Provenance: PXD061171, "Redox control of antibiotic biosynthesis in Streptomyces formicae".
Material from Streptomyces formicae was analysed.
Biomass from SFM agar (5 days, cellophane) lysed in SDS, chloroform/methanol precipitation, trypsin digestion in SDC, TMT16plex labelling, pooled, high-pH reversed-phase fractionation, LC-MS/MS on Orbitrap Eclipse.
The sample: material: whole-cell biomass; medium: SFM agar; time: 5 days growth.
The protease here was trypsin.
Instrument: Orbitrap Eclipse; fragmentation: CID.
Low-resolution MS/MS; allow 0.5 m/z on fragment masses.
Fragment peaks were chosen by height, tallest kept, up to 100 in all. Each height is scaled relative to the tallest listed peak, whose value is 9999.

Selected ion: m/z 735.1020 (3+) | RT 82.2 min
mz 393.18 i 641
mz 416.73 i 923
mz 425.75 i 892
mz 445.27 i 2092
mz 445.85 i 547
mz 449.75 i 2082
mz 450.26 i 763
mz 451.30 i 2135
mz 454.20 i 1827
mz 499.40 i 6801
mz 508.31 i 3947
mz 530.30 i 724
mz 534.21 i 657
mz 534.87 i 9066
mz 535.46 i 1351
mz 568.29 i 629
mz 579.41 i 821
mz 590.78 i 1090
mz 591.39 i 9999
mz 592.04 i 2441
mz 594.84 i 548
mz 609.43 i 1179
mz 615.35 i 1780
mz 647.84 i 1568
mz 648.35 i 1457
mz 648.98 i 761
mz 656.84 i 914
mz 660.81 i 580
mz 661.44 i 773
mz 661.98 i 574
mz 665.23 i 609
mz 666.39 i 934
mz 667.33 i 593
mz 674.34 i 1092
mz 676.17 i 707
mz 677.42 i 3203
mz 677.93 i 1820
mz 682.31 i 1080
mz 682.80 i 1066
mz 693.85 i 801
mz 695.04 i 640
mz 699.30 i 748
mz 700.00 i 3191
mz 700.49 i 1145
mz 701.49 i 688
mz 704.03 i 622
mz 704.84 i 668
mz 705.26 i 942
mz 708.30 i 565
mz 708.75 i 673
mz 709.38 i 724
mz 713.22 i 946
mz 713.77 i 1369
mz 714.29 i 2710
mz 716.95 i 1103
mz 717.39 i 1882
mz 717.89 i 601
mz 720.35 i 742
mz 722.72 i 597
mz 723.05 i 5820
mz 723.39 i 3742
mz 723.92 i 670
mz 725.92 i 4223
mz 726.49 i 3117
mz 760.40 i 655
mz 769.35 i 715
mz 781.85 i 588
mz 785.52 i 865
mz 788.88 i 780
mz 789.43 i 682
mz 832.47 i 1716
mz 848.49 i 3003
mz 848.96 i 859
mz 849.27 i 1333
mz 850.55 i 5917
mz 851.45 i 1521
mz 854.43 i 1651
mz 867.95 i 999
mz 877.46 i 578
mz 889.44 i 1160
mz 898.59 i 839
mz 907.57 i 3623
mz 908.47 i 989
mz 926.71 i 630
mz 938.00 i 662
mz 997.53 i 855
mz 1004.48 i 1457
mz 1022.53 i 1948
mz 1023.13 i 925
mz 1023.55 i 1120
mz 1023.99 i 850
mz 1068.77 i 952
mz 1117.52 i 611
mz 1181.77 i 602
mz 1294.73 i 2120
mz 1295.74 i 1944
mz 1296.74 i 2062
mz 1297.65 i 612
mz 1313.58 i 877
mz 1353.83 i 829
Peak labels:
y6(2+) 425.75
y1 451.30
y7(2+) 454.20
b8(2+) 499.40
y2 508.31
b9(2+) 534.87
y9(2+) 568.29
b10(2+) 591.39
y10-H2O(2+) 594.84
y3 609.43
b4 615.35
y4-H2O 648.35
y4 666.39
b12(2+) 677.42
b13-H2O(2+) 716.95
b13(2+) 725.92
b14-H2O(2+) 760.40
b14(2+) 769.35
b6 785.52
y6-H2O 832.47
b16(2+) 848.49
y6 850.55
y6 M+1 851.45
b17-H2O(2+) 867.95
b7 898.59
y7 907.57
y7 M+1 908.47
b8 997.53
y8-H2O 1004.48
y8 1022.53
b9 1068.77
b10 1181.77
b11 1296.74
b11 M+1 1297.65
b12 1353.83
Candidates, best first:
- (tmtpro)-AAPAAVIVAIDGPSGTGK(tmtpro)	high, 99%
Modified residues: a TMTpro tag on the N-terminus and a TMTpro tag on K18 | Molecular formula: C86[13C]14H169N21[15N]4O29 | Precursor error: -1.2 ppm | Matched intensity: 51% | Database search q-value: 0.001 | Protein match: Cytidylate kinase (cmk, A0A291Q5A8) | Species: Streptomyces formicae | Precursor neutral mass: 2202.284 Da | Specificity: one end was not made by the enzyme | Order not shown by the fragments: A1-A4, A5-V6